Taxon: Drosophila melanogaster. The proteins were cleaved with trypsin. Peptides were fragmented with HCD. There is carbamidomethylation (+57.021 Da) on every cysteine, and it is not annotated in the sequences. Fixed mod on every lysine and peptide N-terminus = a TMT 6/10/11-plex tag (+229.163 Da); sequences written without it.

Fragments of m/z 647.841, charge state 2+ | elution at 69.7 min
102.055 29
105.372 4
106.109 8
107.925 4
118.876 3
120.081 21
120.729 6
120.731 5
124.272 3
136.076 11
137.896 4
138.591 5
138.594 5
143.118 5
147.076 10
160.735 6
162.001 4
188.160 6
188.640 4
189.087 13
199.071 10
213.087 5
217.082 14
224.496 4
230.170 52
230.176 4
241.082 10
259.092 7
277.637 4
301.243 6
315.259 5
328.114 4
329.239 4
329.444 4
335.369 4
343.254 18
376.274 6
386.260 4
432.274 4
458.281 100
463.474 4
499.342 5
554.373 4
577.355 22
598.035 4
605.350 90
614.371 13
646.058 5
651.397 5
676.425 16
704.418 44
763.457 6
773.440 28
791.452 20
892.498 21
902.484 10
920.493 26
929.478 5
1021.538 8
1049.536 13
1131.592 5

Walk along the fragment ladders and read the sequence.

Precursor neutral mass is 1293.667 Da (m/z 647.841, charge state 2+).

The b series is read from the N-terminus and starts from a proton (1.007):
b1 343.254: +342.247 = L/I with the terminal +229.16
b2 458.281: +115.027 = D
b3 605.350: +147.069 = F
b4 704.418: +99.068 = V
b5 791.452: +87.034 = S
b6 920.493: +129.041 = E
b7 1049.536: +129.043 = E
What remains between the final b ion and the whole peptide (MH+, less water)? 227.13 = a gap, perhaps A + R, or L/I + N, or Q + V

Putting the steps together: LDFVSEE<227.13>. This is not a full sequence. Each L may be isoleucine.

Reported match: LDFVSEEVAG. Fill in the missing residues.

The gap of 227.13 is VAG, calculated 227.127.
Whole peptide: calculated 1293.666 Da, measured 1293.667.

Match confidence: confident, 99%
Ions assigned:
b2	458.281
b3	605.350
tag ion	230.170
b4	704.418
immonium E	102.055
b5-H2O	773.440
b6	920.493
a3	577.355
immonium F	120.081
a6	892.498
b5	791.452
b1	343.254
a4	676.425
internal SE	217.082
internal SE-CO	189.087
b7	1049.536
y2	147.076
internal EE-H2O	241.082
b6-H2O	902.484
internal SE-H2O	199.071
a7	1021.538
internal EE	259.092
a5	763.457
a1	315.259